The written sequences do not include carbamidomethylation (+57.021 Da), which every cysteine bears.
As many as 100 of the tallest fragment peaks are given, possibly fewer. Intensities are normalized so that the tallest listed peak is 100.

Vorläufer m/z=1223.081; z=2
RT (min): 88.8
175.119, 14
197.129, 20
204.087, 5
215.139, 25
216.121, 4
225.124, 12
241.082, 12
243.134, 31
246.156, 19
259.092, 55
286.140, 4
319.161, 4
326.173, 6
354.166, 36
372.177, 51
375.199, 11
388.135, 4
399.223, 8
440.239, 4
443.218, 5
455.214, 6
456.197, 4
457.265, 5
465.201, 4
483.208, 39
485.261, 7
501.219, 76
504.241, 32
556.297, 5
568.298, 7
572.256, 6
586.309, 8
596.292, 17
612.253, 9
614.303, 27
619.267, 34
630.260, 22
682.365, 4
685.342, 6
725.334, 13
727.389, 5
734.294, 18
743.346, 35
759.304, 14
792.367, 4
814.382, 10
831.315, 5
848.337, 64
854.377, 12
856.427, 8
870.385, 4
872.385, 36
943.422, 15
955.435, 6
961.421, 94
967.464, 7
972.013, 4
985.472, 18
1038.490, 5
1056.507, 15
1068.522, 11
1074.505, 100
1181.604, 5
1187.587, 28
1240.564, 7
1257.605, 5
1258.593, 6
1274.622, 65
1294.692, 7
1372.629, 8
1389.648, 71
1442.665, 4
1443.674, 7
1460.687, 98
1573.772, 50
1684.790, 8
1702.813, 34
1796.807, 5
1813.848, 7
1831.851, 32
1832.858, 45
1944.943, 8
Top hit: EIEEIEELADSIILNDDEEAR
Chance of being right: 0.99
Runners-up: none found
Elemental formula: C102H165N25O44 | From protein: Uncharacterized protein (EHI_083620, C4M946) | Protein positions: 922-942 | Species: Entamoeba histolytica | Residues the ladder does not order: E1-I2
Labelled peaks: y(9) = 1074.505, y(13) = 1460.687, y(8) = 961.421, b(4) = 501.219, y(12) = 1389.648, y(11) = 1274.622, y(7) = 848.337, int(EE) = 259.092, b(3) = 372.177, y(14) = 1573.772, y(16) 13C = 1832.858, b(4)-H2O = 483.208, b(3)-H2O = 354.166, b(7) = 872.385, b(6) = 743.346, y(5) = 619.267, y(15) = 1702.813, y(4) = 504.241, y(16) = 1831.851, b(2) = 243.134, y(10) = 1187.587, b(5) = 614.303, a(2) = 215.139, y(2) = 246.156, b(8) = 985.472, y(6) = 734.294, b(5)-H2O = 596.292, b(9) = 1056.507, y(1) = 175.119, b(6)-H2O = 725.334, int(EE-H2O) = 241.082, b(7)-H2O = 854.377, b(2)-H2O = 225.124, y(3) = 375.199, y(15)-H2O = 1684.790, y(17) = 1944.943, y(12)-NH3 = 1372.629, a(5) = 586.309, b(8)-H2O = 967.464, int(IEEI) = 485.261, y(13)-H2O 13C = 1443.674, y(16)-H2O = 1813.848, b(11)-H2O = 1240.564, y(7)-NH3 = 831.315, y(11)-NH3 = 1257.605, b(9)-H2O = 1038.490, y(13)-H2O = 1442.665
Likely interfering peptide: INGIIDQNNGILILYDDITSNK [z=2] - y(7) = 792.367, y(8) = 955.435, y(9) = 1068.522, y(10) = 1181.604, y(11) = 1294.692

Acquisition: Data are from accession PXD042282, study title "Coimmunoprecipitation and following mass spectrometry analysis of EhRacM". Species of origin: Entamoeba histolytica HM-1:IMSS. DSP crosslinking, anti-HA agarose immunoprecipitation, HA-peptide elution; SP3 cleanup, reduction/alkylation, on-bead trypsin digestion; nanoLC C18 reverse-phase, Orbitrap Fusion Lumos DDA with HCD; Mascot/Scaffold search. Conditions of this sample: strain: HM-1:IMSS; material: trophozoites; genotype: HA-EhRacM overexpression; treatment: DSP crosslinking; medium: BIS medium; extract: anti-HA co-immunoprecipitation eluate. Cleavage enzyme: trypsin. The spectra were recorded on Orbitrap Fusion Lumos.